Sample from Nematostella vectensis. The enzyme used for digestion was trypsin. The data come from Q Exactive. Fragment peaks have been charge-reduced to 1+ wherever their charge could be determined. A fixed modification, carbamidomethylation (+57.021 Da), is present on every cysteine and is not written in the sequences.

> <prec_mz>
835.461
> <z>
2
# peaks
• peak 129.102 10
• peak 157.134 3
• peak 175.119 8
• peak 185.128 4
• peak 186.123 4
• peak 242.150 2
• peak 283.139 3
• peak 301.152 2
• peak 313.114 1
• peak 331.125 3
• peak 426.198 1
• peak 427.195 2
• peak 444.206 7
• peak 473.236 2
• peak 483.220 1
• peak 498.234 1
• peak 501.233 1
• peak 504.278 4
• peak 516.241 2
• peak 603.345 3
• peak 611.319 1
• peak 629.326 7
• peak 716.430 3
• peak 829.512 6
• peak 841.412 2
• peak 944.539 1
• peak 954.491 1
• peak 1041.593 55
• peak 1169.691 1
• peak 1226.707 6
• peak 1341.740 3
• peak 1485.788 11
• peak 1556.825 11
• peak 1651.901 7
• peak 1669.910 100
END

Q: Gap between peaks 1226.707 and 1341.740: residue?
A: The distance between the peaks is 115.033, which fits the residue mass of aspartate (D), 115.027.

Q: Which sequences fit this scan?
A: IAGSDGKPDILVTLDR (99%)

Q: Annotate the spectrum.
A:
- 157.134: a2+
- 175.119: y1+
- 185.128: b2+
- 186.123: internal GK
- 242.150: b3+
- 301.152: internal DGK
- 331.125: internal AGSD
- 426.198: b5-H2O+
- 444.206: b5+
- 473.236: a6+
- 483.220: b6-H2O+
- 501.233: b6+
- 504.278: y4+
- 603.345: y5+
- 611.319: b7-H2O+
- 629.326: b7+
- 716.430: y6+
- 829.512: y7+
- 841.412: b9+
- 944.539: y8+
- 954.491: b10+
- 1041.593: y9+
- 1169.691: y10+
- 1226.707: y11+
- 1341.740: y12+
- 1485.788: y14+
- 1556.825: y15+
- 1669.910: precursor+